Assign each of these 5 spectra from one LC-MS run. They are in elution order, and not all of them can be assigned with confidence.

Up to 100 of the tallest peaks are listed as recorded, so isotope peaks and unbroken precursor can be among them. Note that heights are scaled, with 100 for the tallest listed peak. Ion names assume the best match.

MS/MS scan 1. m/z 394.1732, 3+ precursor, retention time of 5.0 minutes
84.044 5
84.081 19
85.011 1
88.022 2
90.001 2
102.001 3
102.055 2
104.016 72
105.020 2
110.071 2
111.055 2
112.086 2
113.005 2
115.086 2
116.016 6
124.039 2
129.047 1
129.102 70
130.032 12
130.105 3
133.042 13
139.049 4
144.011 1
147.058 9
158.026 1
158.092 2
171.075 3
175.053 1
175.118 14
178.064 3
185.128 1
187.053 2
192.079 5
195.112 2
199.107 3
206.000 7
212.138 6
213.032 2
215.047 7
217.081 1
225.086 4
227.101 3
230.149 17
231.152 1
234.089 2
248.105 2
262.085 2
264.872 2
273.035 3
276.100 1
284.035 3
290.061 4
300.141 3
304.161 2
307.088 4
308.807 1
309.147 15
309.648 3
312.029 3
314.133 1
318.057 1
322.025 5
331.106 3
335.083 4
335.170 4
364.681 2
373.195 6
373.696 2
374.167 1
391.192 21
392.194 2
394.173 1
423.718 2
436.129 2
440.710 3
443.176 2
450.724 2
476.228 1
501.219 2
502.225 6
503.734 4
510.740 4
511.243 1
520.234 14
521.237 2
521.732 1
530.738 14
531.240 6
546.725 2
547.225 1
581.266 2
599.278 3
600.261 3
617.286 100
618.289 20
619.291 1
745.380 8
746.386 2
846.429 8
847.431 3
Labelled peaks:
| m/z | ion |
|---|---|
| 175.118 | y1 +R |
| 304.161 | y2 +E |
| 391.192 | y3 +S |
| 520.234 | y4 +E |
| 617.286 | y5 +P |
| 309.147 | y5++ |
| 745.380 | y6 +K |
| 373.195 | y6++ |
| 846.429 | y7 +T |
| 423.718 | y7++ |
| 503.734 | y8++ +C(+57.02) |
| 335.083 | b2 +C(+71.04)C(+57.02) |
| 436.129 | b3 +T |
| 158.092 | y1-NH3 |
| 374.167 | y3-NH3 |
| 502.225 | y4-H2O |
| 599.278 | y5-H2O |
| 600.261 | y5-NH3 |
| 300.141 | y5-H2O++ |
| 364.681 | y6-NH3++ |
| 147.058 | a1 |
| 307.088 | a2 |
| 394.173 | precursor+++ |
| 314.133 | int(PES) |
| 443.176 | int(PESE) |
| 84.044 | E-H2O immonium |
| 84.081 | K-NH3 immonium |
| 102.055 | E immonium |
| 112.086 | R-NH3 immonium |
| 133.042 | C(cam) immonium |
| 309.648 | y5++ iso1 |
| 373.696 | y6++ iso1 |
| 392.194 | y3 iso1 |
| 521.237 | y4 iso1 |
| 618.289 | y5 iso1 |
| 619.291 | y5 iso2 |
| 746.386 | y6 iso1 |
| 847.431 | y7 iso1 |
Possible peptides:
1. C(+71.04)C(+57.02)TKPESER	probable, 90%
Chemical formula: C45H77N15O18S2
Intensity explained: 48%
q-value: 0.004

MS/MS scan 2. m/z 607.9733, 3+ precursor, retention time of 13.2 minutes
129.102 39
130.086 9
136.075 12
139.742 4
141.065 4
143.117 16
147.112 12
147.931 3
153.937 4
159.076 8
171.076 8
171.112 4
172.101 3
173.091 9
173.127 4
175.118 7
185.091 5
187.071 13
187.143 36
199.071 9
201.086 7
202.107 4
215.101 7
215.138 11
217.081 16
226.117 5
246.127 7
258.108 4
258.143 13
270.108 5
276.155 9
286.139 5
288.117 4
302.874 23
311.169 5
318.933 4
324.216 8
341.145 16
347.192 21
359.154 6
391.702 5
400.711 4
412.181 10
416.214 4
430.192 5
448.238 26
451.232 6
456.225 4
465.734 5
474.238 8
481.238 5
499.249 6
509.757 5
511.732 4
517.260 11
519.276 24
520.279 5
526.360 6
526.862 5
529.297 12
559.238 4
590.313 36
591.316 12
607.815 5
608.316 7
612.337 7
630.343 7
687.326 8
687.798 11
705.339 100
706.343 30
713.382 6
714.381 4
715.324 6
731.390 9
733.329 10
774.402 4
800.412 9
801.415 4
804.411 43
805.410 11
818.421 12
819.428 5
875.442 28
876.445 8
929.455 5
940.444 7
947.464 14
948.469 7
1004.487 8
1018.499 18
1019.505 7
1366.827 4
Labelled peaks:
| m/z | ion |
|---|---|
| 147.112 | y1 +K |
| 276.155 | y2 +E |
| 347.192 | y3 +A |
| 448.238 | y4 +T |
| 519.276 | y5 +A |
| 590.313 | y6 +A |
| 705.339 | y7 +D |
| 804.411 | y8 +V |
| 875.442 | y9 +A |
| 1004.487 | y10 +E |
| 215.138 | b2 +TL |
| 529.297 | b5 +KGE |
| 630.343 | b6 +T |
| 731.390 | b7 +T |
| 818.421 | b8 +S |
| 947.464 | b9 +E |
| 474.238 | b9++ |
| 1018.499 | b10 +A |
| 509.757 | b10++ |
| 129.102 | y1-H2O |
| 130.086 | y1-NH3 |
| 258.143 | y2-H2O |
| 687.326 | y7-H2O |
| 612.337 | b6-H2O |
| 713.382 | b7-H2O |
| 800.412 | b8-H2O |
| 400.711 | b8-H2O++ |
| 929.455 | b9-H2O |
| 187.143 | a2 |
| 143.117 | int(AV-CO) |
| 159.076 | int(GE-CO) |
| 171.112 | int(AV) |
| 173.091 | int(AT) |
| 187.071 | int(GE) |
| 199.071 | int(SE-H2O) |
| 201.086 | int(EA) |
| 215.101 | int(VD) |
| 217.081 | int(SE) |
| 258.108 | int(DAA) |
| 270.108 | int(GET-H2O) |
| 286.139 | int(AVD) |
| 288.117 | int(GET) |
| 359.154 | int(DAAT) |
| 416.214 | int(KGET) |
| 520.279 | y5 iso1 |
| 591.316 | y6 iso1 |
| 706.343 | y7 iso1 |
| 714.381 | b7-H2O iso1 |
| 801.415 | b8-H2O iso1 |
| 805.410 | y8 iso1 |
| 819.428 | b8 iso1 |
| 876.445 | y9 iso1 |
| 948.469 | b9 iso1 |
| 1019.505 | b10 iso1 |
Possible peptides:
1. TLKGETTSEAVDAATAEK	favoured, 75%

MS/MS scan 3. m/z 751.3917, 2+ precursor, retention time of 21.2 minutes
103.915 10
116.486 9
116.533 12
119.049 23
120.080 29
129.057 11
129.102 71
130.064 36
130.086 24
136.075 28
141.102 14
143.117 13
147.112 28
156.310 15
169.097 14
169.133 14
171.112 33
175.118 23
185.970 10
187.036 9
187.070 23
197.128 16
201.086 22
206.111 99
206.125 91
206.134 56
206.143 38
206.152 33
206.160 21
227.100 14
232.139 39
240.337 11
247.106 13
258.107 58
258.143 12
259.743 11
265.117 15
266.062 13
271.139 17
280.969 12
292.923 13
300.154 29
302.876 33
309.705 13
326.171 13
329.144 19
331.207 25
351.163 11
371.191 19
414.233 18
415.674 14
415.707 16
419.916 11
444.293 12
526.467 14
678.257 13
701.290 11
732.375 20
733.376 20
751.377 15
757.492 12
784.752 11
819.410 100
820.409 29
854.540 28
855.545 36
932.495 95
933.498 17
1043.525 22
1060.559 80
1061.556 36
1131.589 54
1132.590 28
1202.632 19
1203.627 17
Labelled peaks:
| m/z | ion |
|---|---|
| 175.118 | y1 +R |
| 232.139 | y2 +G |
| 331.207 | y3 +V |
| 444.293 | y4 +I |
| 732.375 | y6 +C(+57.02)Q |
| 819.410 | y7 +S |
| 932.495 | y8 +L |
| 1060.559 | y9 +Q |
| 1131.589 | y10 +A |
| 1202.632 | y11 +A |
| 171.112 | b2 +LG |
| 300.154 | b3 +E |
| 371.191 | b4 +A |
| 1043.525 | y9-NH3 |
| 143.117 | a2 |
| 258.107 | int(GEA) |
| 271.139 | int(AAQ) |
| 329.144 | int(GEAA) |
| 820.409 | y7 iso1 |
| 933.498 | y8 iso1 |
| 1061.556 | y9 iso1 |
| 1132.590 | y10 iso1 |
| 1203.627 | y11 iso1 |
Possible peptides:
1. LGEAAQLSC(+57.02)QIVGR	secure, 99%
Chemical formula: C62H108N20O21S
Intensity explained: 41%
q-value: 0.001

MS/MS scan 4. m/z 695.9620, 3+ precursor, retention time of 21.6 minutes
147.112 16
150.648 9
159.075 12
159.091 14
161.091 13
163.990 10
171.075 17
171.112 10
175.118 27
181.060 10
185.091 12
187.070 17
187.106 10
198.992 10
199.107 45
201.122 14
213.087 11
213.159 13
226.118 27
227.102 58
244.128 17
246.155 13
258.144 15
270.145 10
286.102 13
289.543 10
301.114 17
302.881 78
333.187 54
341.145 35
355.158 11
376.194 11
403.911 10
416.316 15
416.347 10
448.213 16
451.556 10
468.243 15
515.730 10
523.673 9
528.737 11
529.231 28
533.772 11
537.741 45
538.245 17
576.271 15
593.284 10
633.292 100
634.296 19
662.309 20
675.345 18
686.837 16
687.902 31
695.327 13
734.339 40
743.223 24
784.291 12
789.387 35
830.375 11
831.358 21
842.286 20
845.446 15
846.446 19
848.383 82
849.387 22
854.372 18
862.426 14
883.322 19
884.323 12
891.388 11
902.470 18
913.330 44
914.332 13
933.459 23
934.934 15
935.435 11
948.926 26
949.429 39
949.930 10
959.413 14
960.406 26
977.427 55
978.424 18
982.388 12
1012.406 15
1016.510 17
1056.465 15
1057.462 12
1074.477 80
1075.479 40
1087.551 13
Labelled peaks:
| m/z | ion |
|---|---|
| 175.118 | y1 +R |
| 246.155 | y2 +A |
| 333.187 | y3 +S |
| 448.213 | y4 +D |
| 576.271 | y5 +Q |
| 633.292 | y6 +G |
| 734.339 | y7 +T |
| 848.383 | y8 +N |
| 977.427 | y9 +E |
| 1074.477 | y10 +P |
| 537.741 | y10++ |
| 187.106 | b2 +VS |
| 244.128 | b3 +G |
| 743.223 | b7 |
| 842.286 | b8 +V |
| 913.330 | b9 +A |
| 830.375 | y8-H2O |
| 831.358 | y8-NH3 |
| 959.413 | y9-H2O |
| 960.406 | y9-NH3 |
| 1056.465 | y10-H2O |
| 528.737 | y10-H2O++ |
| 529.231 | y10-NH3++ |
| 226.118 | b3-H2O |
| 159.075 | int(TG) |
| 171.112 | int(GI) |
| 199.107 | int(PE-CO) |
| 201.122 | int(IS) |
| 227.102 | int(PE) |
| 258.144 | int(SGI) |
| 301.114 | int(GQD) |
| 341.145 | int(PEN) |
| 538.245 | y10++ iso1 |
| 634.296 | y6 iso1 |
| 849.387 | y8 iso1 |
| 914.332 | b9 iso1 |
| 978.424 | y9 iso1 |
| 1057.462 | y10-H2O iso1 |
| 1075.479 | y10 iso1 |
Possible peptides:
1. VSGISMDVAVPENTGQDSAR with an iron(III) ion in place of three protons (+52.911 Da) (unlocalised)	probable, 90%

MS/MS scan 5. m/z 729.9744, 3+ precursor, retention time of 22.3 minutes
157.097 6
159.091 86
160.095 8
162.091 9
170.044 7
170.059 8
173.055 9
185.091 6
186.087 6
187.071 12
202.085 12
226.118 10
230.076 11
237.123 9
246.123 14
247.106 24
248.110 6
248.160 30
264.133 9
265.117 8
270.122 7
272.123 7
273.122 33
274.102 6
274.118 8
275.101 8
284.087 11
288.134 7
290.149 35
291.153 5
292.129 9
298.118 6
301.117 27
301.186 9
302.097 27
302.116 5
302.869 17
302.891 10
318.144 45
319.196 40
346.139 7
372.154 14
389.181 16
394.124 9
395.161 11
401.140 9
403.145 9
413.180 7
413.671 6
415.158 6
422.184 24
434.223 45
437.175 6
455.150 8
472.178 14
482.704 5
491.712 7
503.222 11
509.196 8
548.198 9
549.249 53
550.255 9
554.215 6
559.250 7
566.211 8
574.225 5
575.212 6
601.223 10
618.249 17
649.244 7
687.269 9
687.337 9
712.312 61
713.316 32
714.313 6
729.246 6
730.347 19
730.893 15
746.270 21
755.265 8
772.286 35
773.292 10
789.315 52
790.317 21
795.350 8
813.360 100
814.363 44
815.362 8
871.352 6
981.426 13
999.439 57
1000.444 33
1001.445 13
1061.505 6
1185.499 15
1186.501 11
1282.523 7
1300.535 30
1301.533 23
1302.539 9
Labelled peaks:
| m/z | ion |
|---|---|
| 248.160 | y2 +TK |
| 319.196 | y3 +A |
| 434.223 | y4 +D |
| 549.249 | y5 +D |
| 712.312 | y6 +Y |
| 813.360 | y7 +T |
| 999.439 | y8 +W |
| 1185.499 | y10 +GE |
| 1300.535 | y11 +D |
| 318.144 | b2 +(+26.02)-QY |
| 389.181 | b3 +A |
| 503.222 | b4 +N |
| 618.249 | b5 +D |
| 789.315 | b7 +NG |
| 301.186 | y3-H2O |
| 795.350 | y7-H2O |
| 981.426 | y8-H2O |
| 491.712 | y8-NH3++ |
| 1282.523 | y11-H2O |
| 301.117 | b2-NH3 |
| 372.154 | b3-NH3 |
| 601.223 | b5-NH3 |
| 772.286 | b7-NH3 |
| 871.352 | b8-NH3 |
| 290.149 | a2 |
| 157.097 | int(GV) |
| 173.055 | int(DG) |
| 186.087 | int(AN) |
| 187.071 | int(GE) |
| 230.076 | int(ND) |
| 237.123 | int(TY-CO) |
| 247.106 | int(TY-H2O) |
| 265.117 | int(TY) |
| 270.122 | int(WT-H2O) |
| 272.123 | int(GVD) |
| 284.087 | int(DGE-H2O) |
| 288.134 | int(WT) |
| 302.097 | int(DGE) |
| 394.124 | int(YDD) |
| 401.140 | int(NDNG) |
| 403.145 | int(DDAT) |
| 415.158 | int(ANDN) |
| 159.091 | W immonium |
| 160.095 | W immonium iso1 |
| 248.110 | int(TY-H2O) iso1 |
| 291.153 | a2 iso1 |
| 550.255 | y5 iso1 |
| 713.316 | y6 iso1 |
| 714.313 | y6 iso2 |
| 773.292 | b7-NH3 iso1 |
| 790.317 | b7 iso1 |
| 814.363 | y7 iso1 |
| 815.362 | y7 iso2 |
| 1000.444 | y8 iso1 |
| 1001.445 | y8 iso2 |
| 1186.501 | y10 iso1 |
| 1301.533 | y11 iso1 |
| 1302.539 | y11 iso2 |
Possible peptides:
1. (+26.02)-QYANDNGVDGEWTYDDATK	probable, 85%
Intensity explained: 75%
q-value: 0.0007

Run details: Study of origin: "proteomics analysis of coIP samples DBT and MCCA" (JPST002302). The sample comes from Mus musculus. Heart lysates in RIPA buffer immunoprecipitated with anti-DBT, anti-MCCA or IgG on protein G beads; tryptic peptides analysed label-free by nanoLC C18 on Q Exactive HF, positive ESI, data-dependent acquisition. Experimental condition: genotype: wild type; treatment: anti-DBT antibody pull-down. Peptides were generated by digestion with trypsin. Fragmentation type: HCD.